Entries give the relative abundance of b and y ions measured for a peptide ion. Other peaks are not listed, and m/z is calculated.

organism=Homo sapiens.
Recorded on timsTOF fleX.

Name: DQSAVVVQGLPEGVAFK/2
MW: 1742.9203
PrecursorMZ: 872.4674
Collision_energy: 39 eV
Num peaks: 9
827.426 75 b8
860.488 81 y8
884.447 40 b9
917.509 100 y9
997.531 70 b10
1045.568 98 y10
1094.584 85 b11
1144.636 21 y11
1243.704 45 y12

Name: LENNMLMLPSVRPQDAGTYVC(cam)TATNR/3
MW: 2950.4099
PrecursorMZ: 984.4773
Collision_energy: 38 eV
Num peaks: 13
602.260 32 b5
846.385 7 b7
905.453 14 b16^2
959.469 16 b8
984.457 100 y8
984.487 62 b18^2
996.981 30 y18^2
1053.523 51 y19^2
1056.522 26 b9
1119.044 37 y20^2
1142.526 14 y10
1175.586 26 y21^2
1213.563 14 y11

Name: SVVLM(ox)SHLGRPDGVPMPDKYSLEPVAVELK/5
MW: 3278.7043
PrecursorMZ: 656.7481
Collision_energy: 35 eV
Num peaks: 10
658.413 100 y6
883.471 48 b8
884.509 52 y8
895.458 39 b17^2
940.492 64 b9
952.971 53 b18^2
997.593 70 y9
1017.019 40 b19^2
1084.625 84 y10
1170.617 38 y21^2

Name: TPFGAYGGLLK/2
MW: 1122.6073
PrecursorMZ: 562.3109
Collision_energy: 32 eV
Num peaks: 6
751.341 1 b8
778.446 4 y8
864.425 2 b9
925.514 100 y9
977.509 6 b10
1022.567 12 y10